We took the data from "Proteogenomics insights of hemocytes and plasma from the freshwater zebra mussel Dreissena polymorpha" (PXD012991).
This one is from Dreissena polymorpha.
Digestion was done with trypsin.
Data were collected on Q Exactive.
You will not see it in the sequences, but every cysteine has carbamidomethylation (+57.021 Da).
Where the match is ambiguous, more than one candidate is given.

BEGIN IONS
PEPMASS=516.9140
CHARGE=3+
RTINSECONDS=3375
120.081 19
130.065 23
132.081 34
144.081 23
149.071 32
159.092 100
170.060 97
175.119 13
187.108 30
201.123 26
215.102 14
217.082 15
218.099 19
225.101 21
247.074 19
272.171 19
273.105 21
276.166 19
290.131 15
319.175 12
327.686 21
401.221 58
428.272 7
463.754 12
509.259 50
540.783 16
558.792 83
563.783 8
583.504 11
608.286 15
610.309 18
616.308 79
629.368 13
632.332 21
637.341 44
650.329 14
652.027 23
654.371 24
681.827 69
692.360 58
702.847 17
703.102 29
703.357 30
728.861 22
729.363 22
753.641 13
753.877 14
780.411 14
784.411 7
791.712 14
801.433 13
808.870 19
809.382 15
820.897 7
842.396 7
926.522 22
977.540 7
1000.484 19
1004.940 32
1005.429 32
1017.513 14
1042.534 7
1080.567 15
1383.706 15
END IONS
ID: WMDVSEFPERPR (99%)
Mass error: +0.7 ppm
Intensity explained: 46%
Backbone bonds with an ion: 9 of 11
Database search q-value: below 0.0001
Protein: Peptidase metallopeptidase domain-containing protein (DPMN_064345, A0A9D4CDF6)
Position in protein: 418-429
Neutral mass: 1547.720 Da
Residues the ladder does not order: S5-E6, P8-E9
Fragment matches: 159.092: Imm-W, 558.792: y9 2+, 616.308: y10 2+, 681.827: y11 2+, 401.221: y6 2+, 509.259: y8 2+, 637.341: y5-NH3, 187.108: internal-VS, 654.371: y5, 327.686: y5 2+, 272.171: y2, 120.081: Imm-F, 247.074: internal-MD, 1000.484: y8-NH3, 290.131: a2, 217.082: internal-SE, 1017.513: y8, 215.102: internal-DV, 801.433: y6, 175.119: y1, 319.175: y5-NH3 2+, 428.272: y3, 784.411: y6-NH3